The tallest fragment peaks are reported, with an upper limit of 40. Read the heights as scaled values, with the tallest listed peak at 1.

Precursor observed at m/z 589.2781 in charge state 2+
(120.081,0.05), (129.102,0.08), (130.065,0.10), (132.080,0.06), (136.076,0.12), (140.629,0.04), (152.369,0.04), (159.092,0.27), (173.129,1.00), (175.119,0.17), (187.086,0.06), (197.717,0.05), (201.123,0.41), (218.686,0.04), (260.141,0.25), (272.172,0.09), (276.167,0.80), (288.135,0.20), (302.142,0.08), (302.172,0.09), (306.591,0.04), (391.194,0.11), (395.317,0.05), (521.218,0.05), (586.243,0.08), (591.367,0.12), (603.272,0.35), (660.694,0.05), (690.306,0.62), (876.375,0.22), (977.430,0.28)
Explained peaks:
* 175.119 = y_1 +R
* 276.167 = y_2 +T
* 391.194 = y_3 +D
* 603.272 = y_5 +PD
* 302.142 = y_5++
* 690.306 = y_6 +S
* 876.375 = y_7 +W
* 977.430 = y_8 +T
* 201.123 = b_2 +SI
* 302.172 = b_3 +T
* 586.243 = y_5-NH3
* 173.129 = a_2
* 260.141 = internal TW-CO
* 288.135 = internal TW
* 159.092 = imm(W)
Best match: SITWSPDDTR [99%]
Elemental formula: C50H76N14O19
Intensity explained: 83%
Protein: WD repeat-containing protein 65 (PTSG_04904, F2U8Y7)
Location: 463-472
Order taken from the database: S1-I2, P6-D7

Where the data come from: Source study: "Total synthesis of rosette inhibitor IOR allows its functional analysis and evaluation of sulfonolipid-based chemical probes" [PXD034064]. Photoaffinity probe (7.5 µM) labelling with UV crosslinking, then click chemistry to biotin-TAMRA. Streptavidin enrichment with on-bead trypsin/Lys-C digestion, or in-gel digestion. Nano-LC on a 50 cm C18 column, DDA on Q Exactive Plus/HF. Protease for the digest: trypsin.